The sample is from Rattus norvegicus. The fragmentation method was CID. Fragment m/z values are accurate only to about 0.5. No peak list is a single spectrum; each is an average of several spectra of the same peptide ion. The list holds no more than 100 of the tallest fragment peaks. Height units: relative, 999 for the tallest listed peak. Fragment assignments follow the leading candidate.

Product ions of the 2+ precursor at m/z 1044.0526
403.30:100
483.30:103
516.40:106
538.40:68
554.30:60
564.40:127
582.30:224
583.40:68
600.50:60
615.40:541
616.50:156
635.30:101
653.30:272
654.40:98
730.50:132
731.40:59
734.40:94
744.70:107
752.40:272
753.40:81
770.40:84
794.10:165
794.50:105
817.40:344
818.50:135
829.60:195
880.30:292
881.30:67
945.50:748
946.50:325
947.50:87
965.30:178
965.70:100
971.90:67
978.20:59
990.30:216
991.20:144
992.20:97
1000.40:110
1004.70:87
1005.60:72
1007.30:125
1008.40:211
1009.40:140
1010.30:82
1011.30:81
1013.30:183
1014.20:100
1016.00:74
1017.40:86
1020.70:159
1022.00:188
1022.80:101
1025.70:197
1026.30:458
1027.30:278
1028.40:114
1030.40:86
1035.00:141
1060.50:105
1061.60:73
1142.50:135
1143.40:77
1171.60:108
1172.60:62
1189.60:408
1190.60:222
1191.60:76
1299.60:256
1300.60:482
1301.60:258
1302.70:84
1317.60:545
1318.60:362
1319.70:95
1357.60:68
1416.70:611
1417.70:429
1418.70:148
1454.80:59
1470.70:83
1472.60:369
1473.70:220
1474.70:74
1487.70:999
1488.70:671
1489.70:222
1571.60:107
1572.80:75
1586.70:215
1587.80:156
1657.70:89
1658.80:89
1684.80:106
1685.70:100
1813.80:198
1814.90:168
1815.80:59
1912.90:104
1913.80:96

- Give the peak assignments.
  403.30  y3 +EVR
516.40  y4 +I
615.40  y5 +V
730.50  y6 +D
817.40  y7 +S
945.50  y8 +K
1060.50  y9 +D
1189.60  y10 +E
1317.60  y11 +Q
1416.70  y12 +V
1487.70  y13 +A
1586.70  y14 +V
794.10  y14++
1657.70  y15 +A
829.60  y15++
1016.00  y19++
770.40  b9
1142.50  b12 +QED
1357.60  b14 +KS
1472.60  b15 +D
1684.80  b17 +VI
1813.80  b18 +E
1912.90  b19 +V
1171.60  y10-H2O
1299.60  y11-H2O
1300.60  y11-NH3
1470.70  y13-NH3
483.30  b6-H2O
582.30  b7-H2O
653.30  b8-H2O
752.40  b9-H2O
1454.80  b15-H2O
1035.00  parent-H2O++
583.40  b7-H2O 13C
616.50  y5 13C
654.40  b8-H2O 13C
731.40  y6 13C
753.40  b9-H2O 13C
818.50  y7 13C
946.50  y8 13C
1061.60  y9 13C
1143.40  b12 13C
1190.60  y10 13C
1301.60  y11-NH3 13C
1318.60  y11 13C
1417.70  y12 13C
1473.70  b15 13C
1488.70  y13 13C
1587.80  y14 13C
1658.80  y15 13C
1685.70  b17 13C
1814.90  b18 13C
1913.80  b19 13C

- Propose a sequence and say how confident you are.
  GTGLTAVAVQEDKSDVIEVR
Reliability: confident

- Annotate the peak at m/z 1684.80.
  The peak at m/z 1684.80 is the ion b17, which here means the first 17 residues (GTGLTAVAVQEDKSDVI), charge 1+.